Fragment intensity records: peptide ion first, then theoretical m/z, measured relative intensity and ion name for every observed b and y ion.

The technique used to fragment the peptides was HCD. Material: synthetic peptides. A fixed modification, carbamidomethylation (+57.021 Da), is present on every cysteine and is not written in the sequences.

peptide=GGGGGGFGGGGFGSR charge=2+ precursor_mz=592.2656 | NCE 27
m/z:115.050 | y:24 | ann:b2; m/z:172.072 | y:53 | ann:b3; m/z:175.119 | y:33 | ann:y1; m/z:229.093 | y:120 | ann:b4; m/z:262.151 | y:30 | ann:y2; m/z:286.115 | y:138 | ann:b5; m/z:319.172 | y:116 | ann:y3; m/z:343.136 | y:132 | ann:b6;
m/z:347.667 | y:7 | ann:y8++; m/z:421.201 | y:64 | ann:y9++; m/z:449.712 | y:30 | ann:y10++; m/z:466.241 | y:43 | ann:y4; m/z:478.223 | y:53 | ann:y11++; m/z:490.204 | y:109 | ann:b7; m/z:506.733 | y:85 | ann:y12++; m/z:523.262 | y:78 | ann:y5;
m/z:535.244 | y:133 | ann:y13++; m/z:547.226 | y:32 | ann:b8; m/z:563.755 | y:56 | ann:y14++; m/z:580.284 | y:141 | ann:y6; m/z:604.247 | y:13 | ann:b9; m/z:637.305 | y:281 | ann:y7; m/z:661.269 | y:8 | ann:b10; m/z:694.327 | y:1000 | ann:y8;
m/z:718.290 | y:6 | ann:b11; m/z:841.395 | y:211 | ann:y9; m/z:865.359 | y:10 | ann:b12; m/z:898.417 | y:171 | ann:y10; m/z:922.380 | y:4 | ann:b13; m/z:955.438 | y:100 | ann:y11; m/z:1009.412 | y:4 | ann:b14; m/z:1012.460 | y:18 | ann:y12;
m/z:1069.481 | y:10 | ann:y13

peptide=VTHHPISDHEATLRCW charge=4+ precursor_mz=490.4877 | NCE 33
m/z:201.123 | y:140 | ann:b2; m/z:205.097 | y:116 | ann:y1; m/z:238.124 | y:32 | ann:b4++; m/z:286.651 | y:16 | ann:b5++; m/z:338.182 | y:175 | ann:b3; m/z:342.170 | y:90 | ann:b9+++; m/z:343.193 | y:15 | ann:b6++; m/z:365.128 | y:111 | ann:y2;
m/z:368.184 | y:30 | ann:y5++; m/z:385.184 | y:136 | ann:b10+++; m/z:403.703 | y:16 | ann:y6++; m/z:408.863 | y:41 | ann:b11+++; m/z:444.222 | y:91 | ann:b8++; m/z:463.219 | y:169 | ann:y11+++; m/z:468.224 | y:32 | ann:y7++; m/z:475.241 | y:154 | ann:b4;
m/z:495.570 | y:180 | ann:y12+++; m/z:512.752 | y:182 | ann:b9++; m/z:521.229 | y:234 | ann:y3; m/z:536.753 | y:231 | ann:y8++; m/z:541.256 | y:125 | ann:y13+++; m/z:572.294 | y:14 | ann:b5; m/z:577.273 | y:67 | ann:b10++; m/z:585.618 | y:19 | ann:b15+++;
m/z:586.943 | y:163 | ann:y14+++; m/z:594.267 | y:49 | ann:y9++; m/z:612.791 | y:22 | ann:b11++; m/z:620.625 | y:264 | ann:y15+++; m/z:634.313 | y:275 | ann:y4; m/z:637.783 | y:307 | ann:y10++; m/z:694.325 | y:179 | ann:y11++; m/z:735.361 | y:604 | ann:y5;
m/z:742.851 | y:1000 | ann:y12++; m/z:806.398 | y:764 | ann:y6; m/z:811.381 | y:311 | ann:y13++; m/z:887.437 | y:99 | ann:b8; m/z:935.440 | y:302 | ann:y7; m/z:1072.499 | y:92 | ann:y8; m/z:1274.558 | y:56 | ann:y10; m/z:1387.642 | y:16 | ann:y11

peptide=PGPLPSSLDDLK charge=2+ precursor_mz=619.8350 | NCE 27
m/z:147.113 | y:54 | ann:y1; m/z:155.081 | y:122 | ann:b2; m/z:252.134 | y:115 | ann:b3; m/z:260.197 | y:218 | ann:y2; m/z:365.218 | y:262 | ann:b4; m/z:375.224 | y:35 | ann:y3; m/z:437.729 | y:117 | ann:y8++; m/z:462.271 | y:14 | ann:b5;
m/z:490.251 | y:16 | ann:y4; m/z:494.271 | y:13 | ann:y9++; m/z:542.798 | y:185 | ann:y10++; m/z:549.303 | y:8 | ann:b6; m/z:571.309 | y:77 | ann:y11++; m/z:603.335 | y:11 | ann:y5; m/z:636.335 | y:4 | ann:b7; m/z:690.367 | y:21 | ann:y6;
m/z:749.419 | y:4 | ann:b8; m/z:777.399 | y:43 | ann:y7; m/z:864.446 | y:33 | ann:b9; m/z:874.452 | y:1000 | ann:y8; m/z:979.473 | y:212 | ann:b10; m/z:987.536 | y:55 | ann:y9; m/z:1084.589 | y:82 | ann:y10; m/z:1092.557 | y:29 | ann:b11;
m/z:1141.610 | y:132 | ann:y11

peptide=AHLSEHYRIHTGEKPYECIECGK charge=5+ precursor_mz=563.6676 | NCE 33
m/z:147.113 | y:251 | ann:y1; m/z:204.134 | y:269 | ann:y2; m/z:209.103 | y:1000 | ann:b2; m/z:303.649 | y:56 | ann:y5++; m/z:322.187 | y:185 | ann:b3; m/z:364.165 | y:515 | ann:y3; m/z:415.548 | y:98 | ann:b10+++; m/z:468.237 | y:60 | ann:b12+++;
m/z:493.208 | y:669 | ann:y4; m/z:497.746 | y:96 | ann:b8++; m/z:511.252 | y:126 | ann:b13+++; m/z:538.262 | y:84 | ann:b5; m/z:578.244 | y:119 | ann:y9++; m/z:606.292 | y:366 | ann:y5; m/z:622.818 | y:130 | ann:b10++; m/z:642.292 | y:65 | ann:y10++;
m/z:673.342 | y:78 | ann:b11++; m/z:675.321 | y:83 | ann:b6; m/z:683.669 | y:113 | ann:b17+++; m/z:714.003 | y:179 | ann:y17+++; m/z:735.324 | y:80 | ann:y12++; m/z:737.013 | y:109 | ann:b18+++; m/z:766.322 | y:340 | ann:y6; m/z:785.847 | y:98 | ann:y13++;
m/z:895.365 | y:216 | ann:y7; m/z:1058.428 | y:81 | ann:y8; m/z:1155.481 | y:152 | ann:y9